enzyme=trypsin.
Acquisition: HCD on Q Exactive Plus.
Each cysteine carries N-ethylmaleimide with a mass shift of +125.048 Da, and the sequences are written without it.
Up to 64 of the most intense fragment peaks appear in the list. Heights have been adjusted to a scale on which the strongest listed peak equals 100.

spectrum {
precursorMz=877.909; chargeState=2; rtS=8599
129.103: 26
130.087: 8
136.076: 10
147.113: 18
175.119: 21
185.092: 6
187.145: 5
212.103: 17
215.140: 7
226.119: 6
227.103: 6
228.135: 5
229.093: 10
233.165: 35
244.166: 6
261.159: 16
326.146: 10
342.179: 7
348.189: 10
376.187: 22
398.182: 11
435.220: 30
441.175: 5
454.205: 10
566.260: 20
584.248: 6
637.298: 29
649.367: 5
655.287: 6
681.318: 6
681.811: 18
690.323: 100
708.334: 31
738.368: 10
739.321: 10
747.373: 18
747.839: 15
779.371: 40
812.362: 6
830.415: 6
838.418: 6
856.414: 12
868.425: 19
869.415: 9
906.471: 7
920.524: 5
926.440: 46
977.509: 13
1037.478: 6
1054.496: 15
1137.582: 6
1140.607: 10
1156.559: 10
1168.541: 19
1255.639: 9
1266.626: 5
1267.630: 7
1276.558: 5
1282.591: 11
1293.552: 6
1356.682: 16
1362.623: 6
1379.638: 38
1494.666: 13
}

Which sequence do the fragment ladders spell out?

Neutral mass 1753.803 Da (precursor m/z 877.909, 2+).

The y series is read from the C-terminus and starts from water plus a proton (19.018):
y1 147.113: +128.095 = K
y3 348.189: +201.076 = perhaps N + S (order unknown)
y4 435.220: +87.031 = S
y5 566.260: +131.040 = M
y6 637.298: +71.038 = A
y7 708.334: +71.036 = A
y8 779.371: +71.037 = A
y9 926.440: +147.069 = F
y10 1054.496: +128.056 = Q
y11 1168.541: +114.045 = N
y12 1282.591: +114.050 = N
y13 1379.638: +97.047 = P
Step from the final y ion to the whole peptide (MH+): 375.17 = a stretch that the mass alone does not identify

Series: b; read from: N-terminus; start: a proton (1.007):
b2 261.159: +260.152 = perhaps F + L/I (order unknown)
b3 376.187: +115.028 = D
b(n) 1494.666: +1118.479 = a stretch that the mass alone does not identify
(MH+ - H2O) less the final b ion: 242.13 = perhaps E + L/I, or K + N (order unknown)

Joining the ladders at b 1494.666 and y 348.189: 87.04 = S
Joining the ladders at b 1494.666 and y 147.113: 114.04 = N

What the steps support is <260.152>DPNNQFAAAMSSNK; they leave the rest open.

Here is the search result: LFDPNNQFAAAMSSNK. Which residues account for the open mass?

Gap 260.152 -> LF (260.152)
Whole peptide: calculated 1753.809 Da, measured 1753.803.

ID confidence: 99%
Interpreted peaks: 129.10 -> y1-18; 130.09 -> y1-17; 147.11 -> y1; 212.10 -> PN internal; 229.09 -> NN internal; 233.17 -> a2; 261.16 -> b2; 326.15 -> PNN internal; 348.19 -> y3; 376.19 -> b3; 435.22 -> y4; 441.18 -> DPNN internal; 454.21 -> PNNQ internal; 566.26 -> y5; 637.30 -> y6; 681.32 -> y13-18^2+; 681.81 -> y13-17^2+; 690.32 -> y13^2+; 708.33 -> y7; 739.32 -> y14-17^2+; 747.84 -> y14^2+; 779.37 -> y8; 812.36 -> b7-17; 926.44 -> y9; 1037.48 -> y10-17; 1054.50 -> y10; 1168.54 -> y11; 1282.59 -> y12; 1362.62 -> y13-17; 1379.64 -> y13; 1494.67 -> b14